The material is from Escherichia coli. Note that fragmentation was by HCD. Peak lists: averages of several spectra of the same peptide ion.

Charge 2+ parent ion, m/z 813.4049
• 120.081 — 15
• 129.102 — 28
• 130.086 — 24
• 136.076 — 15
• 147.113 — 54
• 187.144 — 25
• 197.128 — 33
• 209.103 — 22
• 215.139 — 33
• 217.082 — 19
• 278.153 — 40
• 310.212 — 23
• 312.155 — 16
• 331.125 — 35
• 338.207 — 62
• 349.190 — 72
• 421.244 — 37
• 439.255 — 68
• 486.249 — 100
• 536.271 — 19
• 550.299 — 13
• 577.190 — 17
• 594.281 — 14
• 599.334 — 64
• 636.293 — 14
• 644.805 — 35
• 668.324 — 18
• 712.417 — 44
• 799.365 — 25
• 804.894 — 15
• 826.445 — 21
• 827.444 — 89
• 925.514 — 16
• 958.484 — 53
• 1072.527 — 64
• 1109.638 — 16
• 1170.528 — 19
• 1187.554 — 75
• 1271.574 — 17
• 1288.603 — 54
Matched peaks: 147.11 y1 +K; 278.15 y2 +M; 349.19 y3 +A; 486.25 y4 +H; 599.33 y5 +L; 712.42 y6 +I; 827.44 y7 +D; 958.48 y8 +M; 1072.53 y9 +N; 1187.55 y10 +D; 594.28 y10(2+); 1288.60 y11 +T; 644.81 y11(2+); 338.21 b3 +Q(pyro)LL; 439.26 b4 +T; 668.32 b6 +DN; 799.37 b7 +M; 129.10 y1-H2O; 130.09 y1-NH3; 1170.53 y10-NH3; 1271.57 y11-NH3; 636.29 y11-NH3(2+); 421.24 b4-H2O; 536.27 b5-H2O; 197.13 a2; 310.21 a3; 804.89 p-NH3(2+); 187.14 LT-CO internal; 209.10 HA internal; 215.14 LT internal; 217.08 TD internal; 331.13 TDN internal
Proposed sequence: Q(pyro)LLTDNMDILHAMK (99%)
Elemental formula: C70H116N18O22S2; Calculated monoisotopic mass: 1624.7953 Da; Intensity explained: 91%; Cleavages seen: 11 of 13; Taxon: Escherichia coli; Order taken from the database: Q1-L3